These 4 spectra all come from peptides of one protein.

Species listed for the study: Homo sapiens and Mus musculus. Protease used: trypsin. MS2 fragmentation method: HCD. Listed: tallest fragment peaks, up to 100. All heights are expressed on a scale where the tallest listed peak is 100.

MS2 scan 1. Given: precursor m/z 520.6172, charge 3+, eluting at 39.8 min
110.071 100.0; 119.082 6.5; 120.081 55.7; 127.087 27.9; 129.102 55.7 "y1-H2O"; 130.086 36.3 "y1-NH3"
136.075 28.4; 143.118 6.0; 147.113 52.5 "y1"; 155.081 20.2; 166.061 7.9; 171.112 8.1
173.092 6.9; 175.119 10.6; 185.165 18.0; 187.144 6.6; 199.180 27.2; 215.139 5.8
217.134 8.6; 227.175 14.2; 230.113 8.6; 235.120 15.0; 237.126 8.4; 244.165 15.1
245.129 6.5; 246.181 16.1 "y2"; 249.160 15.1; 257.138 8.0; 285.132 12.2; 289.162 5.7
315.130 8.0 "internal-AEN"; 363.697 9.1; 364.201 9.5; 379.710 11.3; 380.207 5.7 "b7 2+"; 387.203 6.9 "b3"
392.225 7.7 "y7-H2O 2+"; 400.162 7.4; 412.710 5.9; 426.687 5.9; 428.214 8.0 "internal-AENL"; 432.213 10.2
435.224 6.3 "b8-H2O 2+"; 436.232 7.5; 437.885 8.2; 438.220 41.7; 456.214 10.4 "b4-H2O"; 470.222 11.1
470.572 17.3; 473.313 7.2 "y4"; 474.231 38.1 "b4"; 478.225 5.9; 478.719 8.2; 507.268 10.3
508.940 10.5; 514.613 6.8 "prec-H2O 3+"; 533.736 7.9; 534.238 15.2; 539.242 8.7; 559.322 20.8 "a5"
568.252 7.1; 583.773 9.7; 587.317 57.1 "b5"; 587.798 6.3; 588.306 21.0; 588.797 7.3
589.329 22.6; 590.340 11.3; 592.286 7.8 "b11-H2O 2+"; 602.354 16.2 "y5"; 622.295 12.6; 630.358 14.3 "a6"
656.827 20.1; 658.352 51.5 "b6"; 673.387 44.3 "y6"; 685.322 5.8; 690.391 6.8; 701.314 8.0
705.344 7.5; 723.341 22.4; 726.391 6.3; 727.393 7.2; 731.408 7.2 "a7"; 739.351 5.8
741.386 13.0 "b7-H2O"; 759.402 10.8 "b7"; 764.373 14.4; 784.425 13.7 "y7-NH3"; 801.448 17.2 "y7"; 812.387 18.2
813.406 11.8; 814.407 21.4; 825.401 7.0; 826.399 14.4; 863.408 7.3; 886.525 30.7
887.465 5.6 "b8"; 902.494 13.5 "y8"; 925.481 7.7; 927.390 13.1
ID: RTESIATQAENLVK [99%]

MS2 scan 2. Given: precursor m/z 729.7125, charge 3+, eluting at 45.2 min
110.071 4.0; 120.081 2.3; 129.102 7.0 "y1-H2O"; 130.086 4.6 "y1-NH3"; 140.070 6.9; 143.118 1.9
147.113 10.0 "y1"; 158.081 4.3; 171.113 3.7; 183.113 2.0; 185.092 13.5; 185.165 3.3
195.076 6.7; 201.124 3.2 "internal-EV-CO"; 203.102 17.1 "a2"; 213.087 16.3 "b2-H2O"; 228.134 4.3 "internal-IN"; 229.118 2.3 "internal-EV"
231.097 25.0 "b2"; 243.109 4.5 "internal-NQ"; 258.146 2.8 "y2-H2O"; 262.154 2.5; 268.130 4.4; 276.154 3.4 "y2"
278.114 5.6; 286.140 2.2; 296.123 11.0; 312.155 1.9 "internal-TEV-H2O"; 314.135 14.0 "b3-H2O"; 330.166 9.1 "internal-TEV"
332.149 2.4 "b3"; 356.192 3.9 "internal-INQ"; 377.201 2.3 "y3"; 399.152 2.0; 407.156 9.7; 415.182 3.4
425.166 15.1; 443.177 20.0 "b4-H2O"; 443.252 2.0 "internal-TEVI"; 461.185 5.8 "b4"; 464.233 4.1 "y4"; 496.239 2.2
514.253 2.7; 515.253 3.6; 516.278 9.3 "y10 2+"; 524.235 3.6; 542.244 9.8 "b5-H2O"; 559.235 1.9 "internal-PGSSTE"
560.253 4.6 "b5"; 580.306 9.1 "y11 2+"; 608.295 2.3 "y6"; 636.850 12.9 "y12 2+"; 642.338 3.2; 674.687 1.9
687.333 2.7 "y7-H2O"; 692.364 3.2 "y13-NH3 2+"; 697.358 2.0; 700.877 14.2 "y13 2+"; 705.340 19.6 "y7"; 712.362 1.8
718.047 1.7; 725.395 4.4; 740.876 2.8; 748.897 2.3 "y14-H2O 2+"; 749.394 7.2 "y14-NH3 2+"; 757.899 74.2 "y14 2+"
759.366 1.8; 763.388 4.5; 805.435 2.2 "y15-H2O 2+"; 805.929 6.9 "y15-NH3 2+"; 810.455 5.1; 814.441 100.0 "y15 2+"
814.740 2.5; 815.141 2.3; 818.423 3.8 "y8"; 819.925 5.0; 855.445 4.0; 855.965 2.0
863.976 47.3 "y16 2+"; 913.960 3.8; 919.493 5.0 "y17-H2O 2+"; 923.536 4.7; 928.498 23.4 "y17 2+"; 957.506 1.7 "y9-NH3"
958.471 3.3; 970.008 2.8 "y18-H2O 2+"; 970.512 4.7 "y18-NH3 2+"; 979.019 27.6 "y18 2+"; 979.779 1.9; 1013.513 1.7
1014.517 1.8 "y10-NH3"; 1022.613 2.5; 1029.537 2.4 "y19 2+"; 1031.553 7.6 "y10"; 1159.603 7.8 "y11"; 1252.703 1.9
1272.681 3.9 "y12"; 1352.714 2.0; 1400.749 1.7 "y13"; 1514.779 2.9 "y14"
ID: ETTEVINQLQGRLPGSSTEK [99%]

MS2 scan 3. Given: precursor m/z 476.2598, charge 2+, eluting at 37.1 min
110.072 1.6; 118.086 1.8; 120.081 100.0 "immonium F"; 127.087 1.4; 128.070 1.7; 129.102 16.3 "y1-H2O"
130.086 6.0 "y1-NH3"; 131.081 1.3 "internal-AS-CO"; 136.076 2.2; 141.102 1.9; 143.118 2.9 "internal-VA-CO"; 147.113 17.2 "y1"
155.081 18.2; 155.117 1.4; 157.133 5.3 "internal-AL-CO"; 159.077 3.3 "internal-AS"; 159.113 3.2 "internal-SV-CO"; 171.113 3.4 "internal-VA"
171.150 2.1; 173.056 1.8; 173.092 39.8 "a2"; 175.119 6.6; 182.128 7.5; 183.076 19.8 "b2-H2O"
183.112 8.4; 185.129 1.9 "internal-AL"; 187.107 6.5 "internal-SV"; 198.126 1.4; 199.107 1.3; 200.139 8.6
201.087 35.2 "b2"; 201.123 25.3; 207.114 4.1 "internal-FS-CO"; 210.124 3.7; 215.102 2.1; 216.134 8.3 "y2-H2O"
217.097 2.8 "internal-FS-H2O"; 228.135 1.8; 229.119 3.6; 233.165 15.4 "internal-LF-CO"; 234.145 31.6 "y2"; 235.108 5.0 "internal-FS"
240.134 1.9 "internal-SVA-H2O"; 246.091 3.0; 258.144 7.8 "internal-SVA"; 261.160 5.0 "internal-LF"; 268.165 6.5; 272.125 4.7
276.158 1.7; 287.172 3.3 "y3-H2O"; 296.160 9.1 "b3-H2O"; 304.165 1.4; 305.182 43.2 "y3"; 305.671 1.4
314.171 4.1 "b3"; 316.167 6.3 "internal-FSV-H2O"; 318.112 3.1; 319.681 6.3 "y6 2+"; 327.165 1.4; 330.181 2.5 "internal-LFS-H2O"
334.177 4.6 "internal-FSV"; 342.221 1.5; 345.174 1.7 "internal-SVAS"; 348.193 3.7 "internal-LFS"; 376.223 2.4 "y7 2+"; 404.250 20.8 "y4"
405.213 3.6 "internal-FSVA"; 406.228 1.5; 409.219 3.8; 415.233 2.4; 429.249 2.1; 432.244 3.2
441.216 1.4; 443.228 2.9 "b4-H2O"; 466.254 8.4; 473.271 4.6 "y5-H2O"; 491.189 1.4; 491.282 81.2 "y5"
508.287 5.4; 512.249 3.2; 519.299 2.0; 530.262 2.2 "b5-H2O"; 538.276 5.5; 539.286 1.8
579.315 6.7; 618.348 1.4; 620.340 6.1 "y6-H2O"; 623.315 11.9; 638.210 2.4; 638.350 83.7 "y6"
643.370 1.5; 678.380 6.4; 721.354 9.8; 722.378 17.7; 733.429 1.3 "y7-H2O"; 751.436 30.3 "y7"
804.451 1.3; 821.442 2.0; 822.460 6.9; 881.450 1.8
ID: EALFSVASK [99%]
Likely also present: DGVVFGVEK (2+, m/z 475.25): b2 173.056, b3 272.125, y2 276.158, y4 432.244, y5 579.315, y6 678.380

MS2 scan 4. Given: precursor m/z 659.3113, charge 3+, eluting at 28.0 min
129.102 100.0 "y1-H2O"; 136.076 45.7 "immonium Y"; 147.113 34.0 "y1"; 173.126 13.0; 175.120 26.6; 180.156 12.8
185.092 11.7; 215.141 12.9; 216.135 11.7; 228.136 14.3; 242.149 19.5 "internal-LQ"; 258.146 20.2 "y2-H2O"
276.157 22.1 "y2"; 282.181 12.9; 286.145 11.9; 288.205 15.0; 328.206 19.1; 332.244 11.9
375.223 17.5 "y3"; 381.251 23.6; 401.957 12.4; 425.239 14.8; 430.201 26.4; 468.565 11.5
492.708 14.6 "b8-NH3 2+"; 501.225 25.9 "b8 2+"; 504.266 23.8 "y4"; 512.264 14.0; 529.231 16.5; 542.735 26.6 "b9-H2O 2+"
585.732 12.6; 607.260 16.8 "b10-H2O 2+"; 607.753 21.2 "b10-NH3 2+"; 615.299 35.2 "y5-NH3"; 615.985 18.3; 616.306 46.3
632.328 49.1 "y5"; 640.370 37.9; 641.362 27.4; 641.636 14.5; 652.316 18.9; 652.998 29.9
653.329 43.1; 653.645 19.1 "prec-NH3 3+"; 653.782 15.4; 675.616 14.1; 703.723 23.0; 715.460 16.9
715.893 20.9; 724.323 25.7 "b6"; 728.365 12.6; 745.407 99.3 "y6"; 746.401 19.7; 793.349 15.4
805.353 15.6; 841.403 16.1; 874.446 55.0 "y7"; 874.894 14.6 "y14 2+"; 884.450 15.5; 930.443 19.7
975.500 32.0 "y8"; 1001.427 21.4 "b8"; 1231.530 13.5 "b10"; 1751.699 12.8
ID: VKDHEDYNTELQEVEK [99%]

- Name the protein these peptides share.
  Nesprin-1 (Syne1, Q6ZWR6, Mus musculus).